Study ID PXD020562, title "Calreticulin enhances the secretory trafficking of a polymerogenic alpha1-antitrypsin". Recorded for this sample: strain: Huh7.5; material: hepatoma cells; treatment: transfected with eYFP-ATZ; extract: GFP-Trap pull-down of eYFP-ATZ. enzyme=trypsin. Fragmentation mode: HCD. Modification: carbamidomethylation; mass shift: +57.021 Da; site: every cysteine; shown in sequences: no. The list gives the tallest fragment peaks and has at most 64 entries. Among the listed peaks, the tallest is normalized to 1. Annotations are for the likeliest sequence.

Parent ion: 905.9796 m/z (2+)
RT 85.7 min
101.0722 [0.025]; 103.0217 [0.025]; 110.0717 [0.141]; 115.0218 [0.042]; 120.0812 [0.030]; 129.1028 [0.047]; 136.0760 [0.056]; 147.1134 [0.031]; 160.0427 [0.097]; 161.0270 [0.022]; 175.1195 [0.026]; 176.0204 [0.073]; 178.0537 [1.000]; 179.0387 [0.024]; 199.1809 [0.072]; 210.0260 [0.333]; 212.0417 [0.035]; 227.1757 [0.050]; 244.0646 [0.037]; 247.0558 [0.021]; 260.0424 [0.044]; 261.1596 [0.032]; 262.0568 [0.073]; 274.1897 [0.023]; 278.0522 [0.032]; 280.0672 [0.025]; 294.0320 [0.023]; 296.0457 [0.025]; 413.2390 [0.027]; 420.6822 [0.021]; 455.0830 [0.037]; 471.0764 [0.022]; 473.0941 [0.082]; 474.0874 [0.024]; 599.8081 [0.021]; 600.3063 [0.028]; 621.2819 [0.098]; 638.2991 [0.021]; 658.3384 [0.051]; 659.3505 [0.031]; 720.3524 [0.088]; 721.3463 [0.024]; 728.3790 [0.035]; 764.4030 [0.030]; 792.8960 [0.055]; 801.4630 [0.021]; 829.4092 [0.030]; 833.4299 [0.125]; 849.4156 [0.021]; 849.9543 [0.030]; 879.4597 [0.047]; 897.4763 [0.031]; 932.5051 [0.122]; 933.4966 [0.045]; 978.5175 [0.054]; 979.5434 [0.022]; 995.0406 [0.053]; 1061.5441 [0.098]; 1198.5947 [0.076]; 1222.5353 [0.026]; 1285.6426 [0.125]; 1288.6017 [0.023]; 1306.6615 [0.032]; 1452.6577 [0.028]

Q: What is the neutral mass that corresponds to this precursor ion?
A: 1809.945 Da [(m/z − 1.00728) × 2].

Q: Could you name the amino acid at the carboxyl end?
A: Arginine (R)

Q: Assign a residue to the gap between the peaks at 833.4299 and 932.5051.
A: That is a gap of 99.0752, so it matches valine (V) (residue mass 99.0684).

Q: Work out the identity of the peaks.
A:
175.1195,y1
621.2819,y6
720.3524,y7
833.4299,y8
932.5051,y9
1061.5441,y10
1198.5947,y11
599.8081,y11^2
1285.6426,y12
728.3790,y14^2
792.8960,y15^2
227.1757,b2
413.2390,b4
879.4597,b8
978.5175,b9
199.1809,a2
897.4763,parent-NH3^2
110.0717,immonium H
600.3063,y11^2 isotope

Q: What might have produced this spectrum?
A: LIEGLSHEVIVSAACGR (0.99)

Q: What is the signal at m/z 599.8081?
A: At m/z 599.8081 the ion is y11^2, which denotes the last 11 residues (HEVIVSAACGR), charge 2+.

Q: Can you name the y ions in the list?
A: y1, y6, y7, y8, y9, y10, y11, y12, y14 and y15.